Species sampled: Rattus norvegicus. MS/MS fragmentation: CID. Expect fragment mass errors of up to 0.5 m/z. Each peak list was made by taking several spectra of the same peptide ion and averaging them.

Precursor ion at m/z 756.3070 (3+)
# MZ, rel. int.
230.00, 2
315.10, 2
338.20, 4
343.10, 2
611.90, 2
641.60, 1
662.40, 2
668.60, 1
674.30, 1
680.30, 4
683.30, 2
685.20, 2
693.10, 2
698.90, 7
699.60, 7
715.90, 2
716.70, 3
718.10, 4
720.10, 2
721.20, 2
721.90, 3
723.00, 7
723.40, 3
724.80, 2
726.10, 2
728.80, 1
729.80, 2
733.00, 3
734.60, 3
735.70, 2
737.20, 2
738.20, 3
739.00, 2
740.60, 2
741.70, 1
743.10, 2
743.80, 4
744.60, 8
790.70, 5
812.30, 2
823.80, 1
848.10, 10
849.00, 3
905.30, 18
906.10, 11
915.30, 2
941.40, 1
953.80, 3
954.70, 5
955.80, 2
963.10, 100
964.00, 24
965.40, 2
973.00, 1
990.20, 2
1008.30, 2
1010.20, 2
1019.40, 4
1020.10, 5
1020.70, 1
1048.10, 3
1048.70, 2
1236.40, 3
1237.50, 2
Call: DGGLDDDDEEEDLDEGSGTKR
Match confidence: 99%
Backbone bonds with an ion: 6 of 20; From protein: General transcription factor 3C polypeptide 1 (Gtf3c1, Q63505); Protein positions: 1602-1622; Protein's organism: Rattus norvegicus
Fragment annotation:
343.10,b_4
733.00,y_13(2+)
848.10,y_15(2+)
905.30,y_16(2+)
963.10,y_17(2+)
1019.40,y_18(2+)
1048.10,y_19(2+)